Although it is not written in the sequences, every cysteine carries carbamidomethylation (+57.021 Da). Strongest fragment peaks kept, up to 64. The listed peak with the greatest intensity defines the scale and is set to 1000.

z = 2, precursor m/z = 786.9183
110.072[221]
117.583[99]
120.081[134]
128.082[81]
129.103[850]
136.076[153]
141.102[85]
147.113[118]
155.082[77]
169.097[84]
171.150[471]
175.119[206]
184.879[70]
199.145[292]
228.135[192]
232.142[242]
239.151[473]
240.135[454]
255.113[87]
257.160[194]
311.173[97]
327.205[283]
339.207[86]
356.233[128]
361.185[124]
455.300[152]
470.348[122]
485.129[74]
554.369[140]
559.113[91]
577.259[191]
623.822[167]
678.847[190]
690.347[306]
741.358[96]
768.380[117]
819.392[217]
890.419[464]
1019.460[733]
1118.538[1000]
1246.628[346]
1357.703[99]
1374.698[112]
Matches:
  VVQKVEAELSEEGR | 0.99
Chemical formula: C66H113N19O25
Error: +4.2 ppm
Matched intensity: 62%
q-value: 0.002
Protein: Strongly similar to cd1 nitrite reductase NirS (nirS, Q1Q4F5)
Taxon: Kuenenia stuttgartiensis
Order not fixed by the main ion series: S10-E11
Ions assigned: 171.150 a2 | 175.119 y1 | 199.145 b2 | 228.135 internal VQ | 232.142 y2 | 257.160 internal QK | 327.205 b3 | 356.233 internal VQK | 361.185 y3 | 455.300 b4 | 554.369 b5 | 577.259 y5 | 623.822 y11(2+) | 678.847 y12-H2O(2+) | 690.347 y6 | 819.392 y7 | 890.419 y8 | 1019.460 y9 | 1118.538 y10 | 1246.628 y11 | 1374.698 y12

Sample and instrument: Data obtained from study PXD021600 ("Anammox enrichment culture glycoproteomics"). Species listed for the study: Candidatus Kuenenia stuttgartensis and Candidatus Brocadia sapporoensis. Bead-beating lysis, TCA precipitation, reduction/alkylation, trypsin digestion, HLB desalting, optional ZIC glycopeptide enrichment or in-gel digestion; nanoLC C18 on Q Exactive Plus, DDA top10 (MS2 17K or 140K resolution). Sample conditions: material: enrichment culture biomass. The proteins underwent trypsin digestion. Fragmentation method: HCD.